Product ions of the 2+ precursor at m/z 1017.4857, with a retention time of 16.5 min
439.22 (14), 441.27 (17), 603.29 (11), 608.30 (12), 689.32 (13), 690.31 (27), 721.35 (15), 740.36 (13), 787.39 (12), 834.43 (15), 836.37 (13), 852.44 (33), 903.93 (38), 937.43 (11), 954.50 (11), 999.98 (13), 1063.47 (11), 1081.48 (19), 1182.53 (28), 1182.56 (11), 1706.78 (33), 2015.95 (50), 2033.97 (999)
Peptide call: IDVLN(-nh3)NSLTGSTFSYEYK (very low, 20%) or IDVLNN(-nh3)SLTGSTFSYEYK (very low, 20%)
The doubt is over which residue is modified.
Ion assignments (top candidate): {"439.22": "y_3", "441.27": "b_4", "689.32": "y_5", "721.35": "b_7-H2O", "834.43": "b_8-H2O", "836.37": "y_6", "852.44": "b_8", "937.43": "y_7", "1063.47": "y_9-H2O", "1081.48": "y_9", "1182.53": "y_10", "1706.78": "y_15", "2033.97": "precursor"}

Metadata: The proteins were cleaved with trypsin. Acquisition details: instrument timsTOF Pro, fragmentation CID.